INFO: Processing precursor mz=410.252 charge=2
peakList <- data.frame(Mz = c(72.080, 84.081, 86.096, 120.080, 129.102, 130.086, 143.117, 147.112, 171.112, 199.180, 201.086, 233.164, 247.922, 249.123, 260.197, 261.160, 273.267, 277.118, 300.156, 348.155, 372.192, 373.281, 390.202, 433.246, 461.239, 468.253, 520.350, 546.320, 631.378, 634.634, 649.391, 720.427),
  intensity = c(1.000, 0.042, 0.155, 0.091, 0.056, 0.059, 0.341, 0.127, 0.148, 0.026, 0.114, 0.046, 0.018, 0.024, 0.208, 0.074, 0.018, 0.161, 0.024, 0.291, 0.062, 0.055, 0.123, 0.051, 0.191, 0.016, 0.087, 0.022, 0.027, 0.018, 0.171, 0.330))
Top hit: VAEFLIK
How sure: confident, 98%
Modifications: none
Formula: C40H66N8O10
Calculated monoisotopic mass: 818.4902 Da
Explained intensity: 96%
Backbone bonds with an ion: 6 of 6
Residues the ladder does not order: none
Peak assignments:
ion	m/z
imm. V	72.080
imm. K-17	84.081
imm. L/I	86.096
imm. F	120.080
y1-18	129.102
y1-17	130.086
a2	143.117
y1	147.112
b2	171.112
int AE	201.086
int FL-28	233.164
int EF-28	249.123
y2	260.197
int FL	261.160
int EF	277.118
b3	300.156
int AEF	348.155
int EFL-18	372.192
y3	373.281
int EFL	390.202
int AEFL	461.239
y4	520.350
y5-18	631.378
y5	649.391
y6	720.427

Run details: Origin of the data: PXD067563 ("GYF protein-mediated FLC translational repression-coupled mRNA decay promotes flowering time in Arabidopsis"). Material from Arabidopsis thaliana was analysed. The sample: material: seedlings; time: 1 week old; genotype: wild type; treatment: GFP-Trap pull-down; extract: GFP-Trap immunoprecipitate, on-bead digest. Digestion protease: trypsin. Instrument: Orbitrap Eclipse (fragmentation by HCD).